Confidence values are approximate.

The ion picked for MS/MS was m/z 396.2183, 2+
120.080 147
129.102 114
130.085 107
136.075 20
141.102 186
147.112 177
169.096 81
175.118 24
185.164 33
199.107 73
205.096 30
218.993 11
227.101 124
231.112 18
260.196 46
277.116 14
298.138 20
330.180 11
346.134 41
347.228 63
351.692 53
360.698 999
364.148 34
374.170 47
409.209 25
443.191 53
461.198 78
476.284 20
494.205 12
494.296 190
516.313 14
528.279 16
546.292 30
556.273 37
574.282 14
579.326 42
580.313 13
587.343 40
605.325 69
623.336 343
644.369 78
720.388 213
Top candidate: APEFSIK
Assignment confidence: almost certain, 99%
Monoisotopic mass: 790.4225 Da
Precursor error: -0.6 ppm
Matched intensity: 85%
Cleavages seen: 6 of 6
Protein match: Importin N-terminal domain-containing protein (xpo-1, Q23089)
Residues: 965-971
Protein's organism: Caenorhabditis elegans
Measured neutral mass: 790.422 Da
Assignments: imm(F) (120.080), y1-H2O (129.102), y1-NH3 (130.085), a2 (141.102), y1 (147.112), b2 (169.096), internal-PE-CO (199.107), internal-PE (227.101), y2 (260.196), internal-EF (277.116), b3 (298.138), y3 (347.228), y6-H2O²⁺ (351.692), y6²⁺ (360.698), internal-EFS (364.148), internal-PEF (374.170), internal-PEFS (461.198), y4-H2O (476.284), y4 (494.296), internal-PEFSI (574.282), y5-H2O (605.325), y5 (623.336), y6 (720.388)

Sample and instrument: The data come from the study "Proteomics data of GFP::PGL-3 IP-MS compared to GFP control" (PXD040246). The sample material stems from Caenorhabditis elegans. Digest: trypsin. The instrument was Orbitrap Exploris 480, and the fragmentation method was HCD.